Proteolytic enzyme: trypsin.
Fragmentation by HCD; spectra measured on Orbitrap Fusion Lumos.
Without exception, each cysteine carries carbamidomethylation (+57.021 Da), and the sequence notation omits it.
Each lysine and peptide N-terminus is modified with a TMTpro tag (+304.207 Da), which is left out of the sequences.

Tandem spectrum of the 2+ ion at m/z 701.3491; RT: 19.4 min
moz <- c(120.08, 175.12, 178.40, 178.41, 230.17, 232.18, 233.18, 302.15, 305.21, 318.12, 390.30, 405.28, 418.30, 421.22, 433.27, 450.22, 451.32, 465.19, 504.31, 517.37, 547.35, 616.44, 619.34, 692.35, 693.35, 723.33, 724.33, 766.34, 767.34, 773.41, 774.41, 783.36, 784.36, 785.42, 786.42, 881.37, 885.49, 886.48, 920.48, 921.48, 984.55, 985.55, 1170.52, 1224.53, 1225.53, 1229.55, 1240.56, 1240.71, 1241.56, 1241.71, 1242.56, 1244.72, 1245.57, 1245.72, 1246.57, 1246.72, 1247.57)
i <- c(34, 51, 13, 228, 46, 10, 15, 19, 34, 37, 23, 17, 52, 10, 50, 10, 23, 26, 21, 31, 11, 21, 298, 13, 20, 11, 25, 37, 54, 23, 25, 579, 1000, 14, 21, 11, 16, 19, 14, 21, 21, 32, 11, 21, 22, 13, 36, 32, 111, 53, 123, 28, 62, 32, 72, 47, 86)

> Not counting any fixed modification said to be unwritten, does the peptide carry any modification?
No, none.

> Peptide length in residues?
9 amino acid residues.

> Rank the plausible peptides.
QADPGFFCR
Chance of being right: 0.99

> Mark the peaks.
| m/z | ion |
|---|---|
| 783.36 | y6 |
| 619.34 | b3 |
| 175.12 | y1 |
| 433.27 | b1 |
| 318.12 | y2-NH3 |
| 766.34 | y6-NH3 |
| 120.08 | Imm-F |
| 305.21 | tag ion |
| 465.19 | y3-NH3 |
| 773.41 | b5 |
| 504.31 | b2 |
| 302.15 | int(PGF) |
| 405.28 | a1 |
| 920.48 | b6 |
| 881.37 | y7-NH3 |

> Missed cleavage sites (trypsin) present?
It has none.